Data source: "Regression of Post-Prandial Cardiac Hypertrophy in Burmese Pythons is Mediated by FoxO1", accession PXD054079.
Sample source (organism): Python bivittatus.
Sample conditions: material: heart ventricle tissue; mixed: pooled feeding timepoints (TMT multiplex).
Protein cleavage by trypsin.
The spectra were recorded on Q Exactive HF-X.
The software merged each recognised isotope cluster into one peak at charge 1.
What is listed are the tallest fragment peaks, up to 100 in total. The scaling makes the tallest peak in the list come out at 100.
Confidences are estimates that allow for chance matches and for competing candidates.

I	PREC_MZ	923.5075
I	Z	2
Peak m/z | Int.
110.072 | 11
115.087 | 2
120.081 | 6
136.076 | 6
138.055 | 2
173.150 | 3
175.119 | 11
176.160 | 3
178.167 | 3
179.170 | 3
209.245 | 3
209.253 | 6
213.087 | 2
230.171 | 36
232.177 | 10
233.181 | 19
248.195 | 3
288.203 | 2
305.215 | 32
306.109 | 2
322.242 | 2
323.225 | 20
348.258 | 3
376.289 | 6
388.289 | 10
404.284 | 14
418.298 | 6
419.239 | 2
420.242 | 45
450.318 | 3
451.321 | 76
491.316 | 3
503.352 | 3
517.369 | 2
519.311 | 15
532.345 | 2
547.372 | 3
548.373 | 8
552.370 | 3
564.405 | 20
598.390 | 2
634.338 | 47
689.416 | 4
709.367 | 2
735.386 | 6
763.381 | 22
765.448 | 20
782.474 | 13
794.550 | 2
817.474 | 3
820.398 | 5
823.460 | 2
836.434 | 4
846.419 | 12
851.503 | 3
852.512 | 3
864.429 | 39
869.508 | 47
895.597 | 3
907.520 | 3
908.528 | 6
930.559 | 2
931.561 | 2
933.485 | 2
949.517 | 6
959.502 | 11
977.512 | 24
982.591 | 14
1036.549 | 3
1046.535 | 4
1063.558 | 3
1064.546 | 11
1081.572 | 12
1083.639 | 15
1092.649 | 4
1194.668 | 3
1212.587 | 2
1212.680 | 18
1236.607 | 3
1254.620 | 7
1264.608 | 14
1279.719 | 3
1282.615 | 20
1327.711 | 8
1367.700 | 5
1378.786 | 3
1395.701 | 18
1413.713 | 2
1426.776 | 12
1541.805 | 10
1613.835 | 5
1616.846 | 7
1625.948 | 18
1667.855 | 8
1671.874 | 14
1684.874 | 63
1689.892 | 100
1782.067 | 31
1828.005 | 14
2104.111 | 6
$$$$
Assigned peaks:
  305.215 intact tag
  306.109 int(SW[Dioxidation])
  420.242 b1
  451.321 y1
  491.316 a2
  519.311 b2
  564.405 y2
  634.338 b3
  735.386 a4
  763.381 b4
  765.448 y3-17
  782.474 y3
  836.434 a5
  846.419 b5-18
  851.503 y4-18
  864.429 b5
  869.508 y4
  949.517 a6
  959.502 b6-18
  977.512 b6
  982.591 y5
  1036.549 a7
  1046.535 b7-18
  1064.546 b7
  1083.639 y6
  1194.668 y7-18
  1212.680 y7
  1254.620 a8
  1264.608 b8-18
  1282.615 b8
  1327.711 y8
  1367.700 a9
  1395.701 b9
  1426.776 y9
Putative IDs:
1. [TMTpro]-DVDETISW[Dioxidation]IK[TMTpro] - 90%
Mods: a TMTpro tag on the N-terminus, dioxidation on W8 and a TMTpro tag on K10 | Formula: C70[13C]14H134N14[15N]4O27 | Explained intensity: 51% | Backbone bonds with an ion: 9 of 9 | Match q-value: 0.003 | From protein: Spectrin alpha chain, non-erythrocytic 1 (SPTAN1, A0A9F2WB58) | Protein positions: 275-284 | Organism: Python bivittatus | Stretches of unproven order: none